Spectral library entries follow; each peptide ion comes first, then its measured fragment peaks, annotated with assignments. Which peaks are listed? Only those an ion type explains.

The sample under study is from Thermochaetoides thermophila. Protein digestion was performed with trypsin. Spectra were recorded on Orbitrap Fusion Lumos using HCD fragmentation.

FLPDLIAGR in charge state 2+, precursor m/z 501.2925
m/z 185.092; ab 5; ann int(PD-CO) | m/z 213.087; ab 20; ann int(PD) | m/z 232.140; ab 3; ann y2 | m/z 233.165; ab 46; ann a2 | m/z 261.160; ab 9; ann b2 | m/z 286.151; ab 2; ann y3-NH3 | m/z 303.177; ab 16; ann y3 | m/z 326.171; ab 13; ann int(LPD) |
m/z 362.211; ab 1; ann y7-H2O++ | m/z 371.216; ab 60; ann y7++ | m/z 416.261; ab 18; ann y4 | m/z 427.758; ab 1; ann y8++ | m/z 439.255; ab 3; ann int(LPDL) | m/z 510.292; ab 1; ann int(PDLIA) | m/z 529.345; ab 38; ann y5 | m/z 644.372; ab 32; ann y6 |
m/z 724.398; ab 2; ann y7-NH3 | m/z 741.424; ab 100; ann y7 | m/z 854.507; ab 1; ann y8
Assignment confidence: very high

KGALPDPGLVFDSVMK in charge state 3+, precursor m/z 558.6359
m/z 213.087; ab 10; ann int(PD) | m/z 278.152; ab 21; ann y2 | m/z 370.245; ab 22; ann b4 | m/z 464.254; ab 21; ann y4 | m/z 579.280; ab 30; ann y5 | m/z 582.324; ab 61; ann b6 | m/z 726.348; ab 98; ann y6 | m/z 736.399; ab 100; ann b8 |
m/z 825.416; ab 58; ann y7 | m/z 849.482; ab 67; ann b9 | m/z 938.508; ab 11; ann y8
Assignment confidence: very high

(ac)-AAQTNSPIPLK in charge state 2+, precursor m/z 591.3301
m/z 183.149; ab 10; ann int(PI-CO) | m/z 185.092; ab 20; ann b2 | m/z 200.103; ab 25; ann int(AQ) | m/z 211.144; ab 10; ann int(PI) | m/z 260.197; ab 6; ann y2 | m/z 301.151; ab 5; ann int(AQT) | m/z 303.130; ab 4; ann int(TNS) | m/z 313.150; ab 9; ann b3 |
m/z 357.250; ab 100; ann y3 | m/z 386.203; ab 3; ann a4 | m/z 414.198; ab 7; ann b4 | m/z 426.252; ab 4; ann y8-H2O++ | m/z 490.283; ab 8; ann y9-H2O++ | m/z 525.800; ab 4; ann y10-H2O++ | m/z 567.387; ab 15; ann y5 | m/z 597.263; ab 6; ann b6-H2O |
m/z 615.274; ab 11; ann b6 | m/z 654.418; ab 13; ann y6 | m/z 768.462; ab 20; ann y7 | m/z 807.407; ab 3; ann b8-H2O | m/z 852.486; ab 5; ann y8-NH3 | m/z 869.510; ab 56; ann y8 | m/z 979.561; ab 4; ann y9-H2O | m/z 980.542; ab 9; ann y9-NH3 |
m/z 997.568; ab 8; ann y9
Assignment confidence: very high